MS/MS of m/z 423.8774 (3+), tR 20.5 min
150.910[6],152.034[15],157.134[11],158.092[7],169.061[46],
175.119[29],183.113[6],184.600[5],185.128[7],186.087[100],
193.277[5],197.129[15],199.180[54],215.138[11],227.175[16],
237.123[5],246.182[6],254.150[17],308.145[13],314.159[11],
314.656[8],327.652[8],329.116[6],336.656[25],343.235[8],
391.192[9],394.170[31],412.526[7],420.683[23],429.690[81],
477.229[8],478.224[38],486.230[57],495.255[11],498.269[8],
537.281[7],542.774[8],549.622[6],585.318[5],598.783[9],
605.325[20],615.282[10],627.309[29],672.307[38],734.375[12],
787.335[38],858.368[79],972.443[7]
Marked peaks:
175.119: y(1)
391.192: y(3)
478.224: y(4)
615.282: y(5)
308.145: y(5)++
672.307: y(6)
336.656: y(6)++
787.335: y(7)
394.170: y(7)++
858.368: y(8)
429.690: y(8)++
486.230: y(9)++
542.774: y(10)++
186.087: b(2)
327.652: y(6)-H2O++
420.683: y(8)-H2O++
477.229: y(9)-H2O++
169.061: b(2)-NH3
158.092: a(2)
157.134: int(IA-CO)
185.128: int(IA)
199.180: int(II-CO)
227.175: int(II)
Peptide matches: {"GQIIADGHSTDR": "99%"}
Chemical formula: C51H84N18O20
Monoisotopic mass: 1268.6109 Da
Bond coverage: 9 of 11
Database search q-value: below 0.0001
From protein: DNA-directed RNA polymerase subunit beta (rpoB, O67762)
Residues: 864-875
Species: Aquifex aeolicus

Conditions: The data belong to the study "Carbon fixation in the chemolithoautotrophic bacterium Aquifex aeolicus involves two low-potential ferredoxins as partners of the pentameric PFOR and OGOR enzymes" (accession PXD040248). organism=Aquifex aeolicus. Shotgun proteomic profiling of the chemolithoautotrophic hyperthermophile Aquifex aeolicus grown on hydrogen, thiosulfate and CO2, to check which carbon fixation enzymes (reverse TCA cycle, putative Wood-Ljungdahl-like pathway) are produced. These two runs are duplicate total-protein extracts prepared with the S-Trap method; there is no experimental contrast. Recorded for this sample: strain: VF5; material: cells; medium: SME mineral medium with H2/CO2 and thiosulfate; time: late exponential phase; extract: soluble fraction. Digestion of the proteins employed trypsin. The fragmentation method was HCD, and the measurements were made on Q Exactive.